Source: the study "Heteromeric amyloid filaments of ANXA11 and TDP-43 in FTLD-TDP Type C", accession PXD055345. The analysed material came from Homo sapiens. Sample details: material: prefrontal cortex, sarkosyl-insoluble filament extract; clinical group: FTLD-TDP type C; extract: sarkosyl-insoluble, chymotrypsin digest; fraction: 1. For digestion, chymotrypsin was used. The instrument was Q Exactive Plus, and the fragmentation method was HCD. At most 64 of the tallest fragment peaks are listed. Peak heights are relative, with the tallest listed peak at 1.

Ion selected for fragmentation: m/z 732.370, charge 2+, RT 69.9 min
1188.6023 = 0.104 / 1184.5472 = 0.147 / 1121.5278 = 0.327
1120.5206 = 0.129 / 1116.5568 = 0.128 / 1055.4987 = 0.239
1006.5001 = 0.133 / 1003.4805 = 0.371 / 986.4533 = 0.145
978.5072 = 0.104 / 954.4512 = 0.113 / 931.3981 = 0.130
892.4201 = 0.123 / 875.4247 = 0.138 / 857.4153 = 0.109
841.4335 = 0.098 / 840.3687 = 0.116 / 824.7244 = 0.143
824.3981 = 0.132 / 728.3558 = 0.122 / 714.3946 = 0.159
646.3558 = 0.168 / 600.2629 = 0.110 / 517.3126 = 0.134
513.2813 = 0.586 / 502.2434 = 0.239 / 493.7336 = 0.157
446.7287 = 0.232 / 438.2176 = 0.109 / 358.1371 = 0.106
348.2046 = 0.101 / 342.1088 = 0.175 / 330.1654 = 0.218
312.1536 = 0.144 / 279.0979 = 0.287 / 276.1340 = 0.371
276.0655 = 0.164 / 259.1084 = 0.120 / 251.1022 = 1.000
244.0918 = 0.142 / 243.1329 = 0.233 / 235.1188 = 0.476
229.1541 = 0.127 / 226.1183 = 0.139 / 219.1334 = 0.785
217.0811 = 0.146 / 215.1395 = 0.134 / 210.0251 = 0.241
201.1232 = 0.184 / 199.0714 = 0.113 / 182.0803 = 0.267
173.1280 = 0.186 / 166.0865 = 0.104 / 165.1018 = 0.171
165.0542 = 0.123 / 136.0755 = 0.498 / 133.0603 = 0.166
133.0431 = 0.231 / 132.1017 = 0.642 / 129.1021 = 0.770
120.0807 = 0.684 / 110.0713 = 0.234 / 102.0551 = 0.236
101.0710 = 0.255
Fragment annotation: Q immonium (101.0710), E immonium (102.0551), F immonium (120.0807), y1 (132.1017), y2-H2O (201.1232), y2 (219.1334), b2-NH3 (259.1084), b2 (276.1340), y3-H2O (330.1654), NDQ internal (358.1371), b7^2 (438.2176), b8-NH3^2 (493.7336), b8^2 (502.2434), b4 (517.3126), b5 (646.3558), b7-H2O (857.4153), b7 (875.4247), b8-NH3 (986.4533), b8 (1003.4805), b9 (1116.5568), y10 (1188.6023)
First choice: FQKLENDQIESL
Chance of being right: 0.99
Matched intensity: 36% | Cleavages seen: 8 of 11 | Precursor neutral mass: 1462.725 Da